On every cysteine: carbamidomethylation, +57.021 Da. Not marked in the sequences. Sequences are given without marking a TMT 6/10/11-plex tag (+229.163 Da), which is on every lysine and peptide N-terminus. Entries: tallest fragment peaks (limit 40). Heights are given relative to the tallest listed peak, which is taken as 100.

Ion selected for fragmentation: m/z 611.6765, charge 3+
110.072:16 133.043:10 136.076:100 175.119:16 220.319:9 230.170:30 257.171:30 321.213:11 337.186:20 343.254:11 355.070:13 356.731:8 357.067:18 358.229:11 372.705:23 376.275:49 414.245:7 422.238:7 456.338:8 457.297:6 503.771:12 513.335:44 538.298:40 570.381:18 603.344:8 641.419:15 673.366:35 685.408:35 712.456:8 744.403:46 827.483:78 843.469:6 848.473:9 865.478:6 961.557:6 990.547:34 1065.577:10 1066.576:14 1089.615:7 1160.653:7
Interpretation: LINAADYVACHK
ID confidence: 99%
PTMs: only the fixed ones; Chemical formula: C76[13C]8H135N19[15N]2O22S; Calculated monoisotopic mass: 1832.0020 Da; Backbone bonds with an ion: 11 of 11; Source protein: Pyruvate:ferredoxin oxidoreductase (nifJ, A0ABX6NC80); Specificity: one end was not made by the enzyme; Order not fixed by the main ion series: none
Fragment assignments:
Imm-H 110.072
Imm-C(cam) 133.043
Imm-Y 136.076
intact tag 230.170
y2²⁺ 257.171
y3²⁺ 337.186
b1 343.254
y4²⁺ 372.705
y1 376.275
y5²⁺ 422.238
b2 456.338
y6²⁺ 503.771
y2 513.335
b3 570.381
b4 641.419
y3 673.366
b5 712.456
y4 744.403
b6 827.483
y5 843.469
b7 990.547
b8 1089.615
b9 1160.653

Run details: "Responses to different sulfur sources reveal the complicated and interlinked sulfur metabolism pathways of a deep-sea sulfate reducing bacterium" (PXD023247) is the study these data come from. The sample is from Oceanidesulfovibrio marinus. Experimental condition: run type: fraction series; strain: CS1; material: cells. Proteins were cut into peptides with trypsin. Mass spectrometer: Q Exactive Plus. Fragmentation method: HCD.